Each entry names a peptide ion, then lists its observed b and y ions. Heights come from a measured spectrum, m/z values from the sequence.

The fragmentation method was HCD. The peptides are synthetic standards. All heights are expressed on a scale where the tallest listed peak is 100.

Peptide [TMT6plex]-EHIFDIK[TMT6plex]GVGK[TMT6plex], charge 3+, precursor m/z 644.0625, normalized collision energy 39
m/z 359.2128 (I=55) b1
m/z 376.2757 (I=20) y1
m/z 433.2972 (I=32) y2
m/z 436.2292 (I=4) b5^2
m/z 473.8261 (I=19) y5^2
m/z 496.2717 (I=57) b2
m/z 530.3682 (I=100) y6^2
m/z 532.3656 (I=7) y3
m/z 587.8817 (I=12) y7^2
m/z 589.3871 (I=38) y4
m/z 609.3558 (I=28) b3
m/z 661.4158 (I=38) y8^2
m/z 671.4002 (I=11) b7^2
m/z 699.9109 (I=7) b8^2
m/z 717.9579 (I=14) y9^2
m/z 749.4451 (I=5) b9^2
m/z 756.4242 (I=9) b4
m/z 777.9559 (I=2) b10^2
m/z 786.4873 (I=19) y10^2
m/z 871.4511 (I=46) b5
m/z 946.6450 (I=7) y5
m/z 984.5352 (I=6) b6
m/z 1059.7290 (I=2) y6
m/z 1174.7560 (I=3) y7
m/z 1321.8243 (I=4) y8

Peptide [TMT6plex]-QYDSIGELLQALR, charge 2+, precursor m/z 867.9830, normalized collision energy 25
m/z 175.1190 (I=16) y1
m/z 288.2030 (I=6) y2
m/z 357.2371 (I=5) y6^2
m/z 358.2288 (I=27) b1
m/z 521.2921 (I=6) b2
m/z 636.3190 (I=90) b3
m/z 713.4669 (I=13) y6
m/z 723.3511 (I=6) b4
m/z 899.5309 (I=15) y8
m/z 1022.4992 (I=18) b7
m/z 1099.6470 (I=100) y10
m/z 1135.5833 (I=10) b8
m/z 1248.6674 (I=10) b9
m/z 1377.7373 (I=23) y12
m/z 1447.7631 (I=6) b11
m/z 1560.8470 (I=6) b12

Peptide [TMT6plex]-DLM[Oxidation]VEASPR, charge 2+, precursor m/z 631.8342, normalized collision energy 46
m/z 175.1190 (I=45) y1
m/z 272.1717 (I=40) y2
m/z 345.1971 (I=100) b1
m/z 359.2037 (I=19) y3
m/z 430.2408 (I=36) y4
m/z 458.2812 (I=52) b2
m/z 559.2834 (I=8) y5
m/z 605.3166 (I=17) b3
m/z 658.3519 (I=16) y6
m/z 704.3850 (I=6) b4
m/z 833.4276 (I=4) b5
m/z 904.4647 (I=3) b6

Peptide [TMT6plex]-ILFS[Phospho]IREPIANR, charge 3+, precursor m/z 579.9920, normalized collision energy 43
m/z 175.1190 (I=78) y1
m/z 285.6715 (I=14) y5^2
m/z 289.1619 (I=6) y2
m/z 343.2543 (I=60) b1
m/z 360.1990 (I=24) y3
m/z 428.2434 (I=6) y7^2
m/z 456.3383 (I=58) b2
m/z 473.2831 (I=23) y4
m/z 484.7854 (I=21) y8^2
m/z 570.3358 (I=100) y5
m/z 603.4067 (I=18) b3
m/z 699.3784 (I=31) y6

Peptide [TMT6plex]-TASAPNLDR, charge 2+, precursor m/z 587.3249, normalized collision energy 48
m/z 175.1190 (I=100) y1
m/z 290.1459 (I=5) y2
m/z 331.2179 (I=16) b1
m/z 402.2550 (I=14) b2
m/z 403.2299 (I=3) y3
m/z 489.2870 (I=28) b3
m/z 560.3242 (I=25) b4
m/z 614.3256 (I=6) y5
m/z 685.3628 (I=2) y6
m/z 771.4199 (I=6) b6
m/z 843.4319 (I=3) y8

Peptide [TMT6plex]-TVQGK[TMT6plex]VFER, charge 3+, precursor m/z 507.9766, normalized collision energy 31
m/z 175.1190 (I=44) y1
m/z 331.2179 (I=6) b1
m/z 430.2863 (I=6) b2
m/z 482.7925 (I=6) y6^2
m/z 486.8158 (I=35) b5^2
m/z 536.3500 (I=41) b6^2
m/z 546.8218 (I=9) y7^2
m/z 550.2984 (I=4) y4
m/z 558.3448 (I=3) b3
m/z 596.3560 (I=20) y8^2
m/z 609.8842 (I=29) b7^2
m/z 615.3663 (I=2) b4
m/z 674.4055 (I=100) b8^2
m/z 964.5778 (I=2) y6
m/z 1191.7047 (I=3) y8